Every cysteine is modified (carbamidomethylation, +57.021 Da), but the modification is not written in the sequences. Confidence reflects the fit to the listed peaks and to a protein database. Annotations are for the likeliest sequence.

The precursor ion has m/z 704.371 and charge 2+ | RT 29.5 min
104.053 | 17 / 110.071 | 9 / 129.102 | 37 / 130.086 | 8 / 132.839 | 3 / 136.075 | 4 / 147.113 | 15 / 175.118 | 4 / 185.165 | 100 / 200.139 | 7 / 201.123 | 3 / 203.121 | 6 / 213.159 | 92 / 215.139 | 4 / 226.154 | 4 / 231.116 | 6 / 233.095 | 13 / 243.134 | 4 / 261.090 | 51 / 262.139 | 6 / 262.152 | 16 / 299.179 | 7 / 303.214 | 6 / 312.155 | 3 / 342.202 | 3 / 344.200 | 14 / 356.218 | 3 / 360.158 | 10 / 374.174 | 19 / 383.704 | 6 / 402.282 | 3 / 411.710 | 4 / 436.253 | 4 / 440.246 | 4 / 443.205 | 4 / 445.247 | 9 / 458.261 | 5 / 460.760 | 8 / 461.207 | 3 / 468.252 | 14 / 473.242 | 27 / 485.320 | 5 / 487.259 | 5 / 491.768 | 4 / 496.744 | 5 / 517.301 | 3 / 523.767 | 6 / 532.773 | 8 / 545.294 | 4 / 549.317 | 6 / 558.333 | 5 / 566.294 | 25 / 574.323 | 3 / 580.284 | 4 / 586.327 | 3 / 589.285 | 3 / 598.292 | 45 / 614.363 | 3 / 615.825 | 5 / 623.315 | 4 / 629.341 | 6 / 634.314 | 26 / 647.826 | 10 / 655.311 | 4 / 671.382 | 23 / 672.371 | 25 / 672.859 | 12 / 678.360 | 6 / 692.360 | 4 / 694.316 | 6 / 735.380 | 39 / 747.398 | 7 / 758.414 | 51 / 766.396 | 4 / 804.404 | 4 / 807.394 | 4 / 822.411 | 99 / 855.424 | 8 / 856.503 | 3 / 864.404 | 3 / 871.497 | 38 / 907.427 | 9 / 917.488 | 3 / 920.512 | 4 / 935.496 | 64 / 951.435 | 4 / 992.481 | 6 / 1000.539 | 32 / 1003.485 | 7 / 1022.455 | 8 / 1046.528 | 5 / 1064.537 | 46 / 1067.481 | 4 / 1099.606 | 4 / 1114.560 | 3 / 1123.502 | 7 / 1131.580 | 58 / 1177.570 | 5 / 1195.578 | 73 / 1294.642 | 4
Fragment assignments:
ion	m/z
y(1)	147.113
y(2)	303.214
y(3)	402.282
y(4)	549.317
y(5)	678.360
y(6)	735.380
y(7)	822.411
y(7) 2+	411.710
y(8)	935.496
y(8) 2+	468.252
y(9)	1064.537
y(9) 2+	532.773
y(10)	1195.578
y(10) 2+	598.292
y(11)	1294.642
y(11) 2+	647.826
b(2)	213.159
b(3)	344.200
b(4)	473.242
b(5)	586.327
y(1)-H2O	129.102
y(1)-NH3	130.086
y(4)-CH4SO	485.320
y(5)-CH4SO	614.363
y(6)-CH4SO	671.382
y(7)-CH4SO	758.414
y(7)-H2O	804.404
y(8)-CH4SO	871.497
y(8)-H2O	917.488
y(8)-CH4SO 2+	436.253
y(9)-CH4SO	1000.539
y(9)-H2O	1046.528
y(9)-H2O 2+	523.767
y(10)-CH4SO	1131.580
y(10)-H2O	1177.570
y(10)-CH4SO 2+	566.294
y(10)-H2O 2+	589.285
y(11)-CH4SO 2+	615.825
a(2)	185.165
a(4)	445.247
a(5)	558.333
precursor-CH4SO 2+	672.371
int. LS	201.123
int. VM-CO	203.121
int. EL-CO	215.139
int. VM	231.116
int. ME-CO	233.095
int. EL	243.134
int. ME	261.090
int. VME	360.158
int. MEL	374.174
int. MELS	461.207
M immonium	104.053
Putative IDs: {"LVMELSGEM[+15.9949]VRK": "very high"}
Elemental formula: C59H106N16O19S2
Calculated monoisotopic mass: 1406.7262 Da
Intensity explained: 81%
Bond coverage: 11 of 11
Protein match: NADH dehydrogenase [ubiquinone] iron-sulfur protein 2, mitochondrial (NDUFS2, O75306)
Observed mass: 1406.727 Da
Residues the ladder does not order: none

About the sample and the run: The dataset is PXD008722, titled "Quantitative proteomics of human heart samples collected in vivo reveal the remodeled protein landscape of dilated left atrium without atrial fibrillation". Sampled organism(s): Homo sapiens. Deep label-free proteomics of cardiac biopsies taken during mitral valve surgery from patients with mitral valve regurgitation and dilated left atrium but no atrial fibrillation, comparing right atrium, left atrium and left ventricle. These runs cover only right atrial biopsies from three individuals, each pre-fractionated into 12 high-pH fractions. Cleaved with trypsin. Note that the data were acquired on Q Exactive with HCD fragmentation.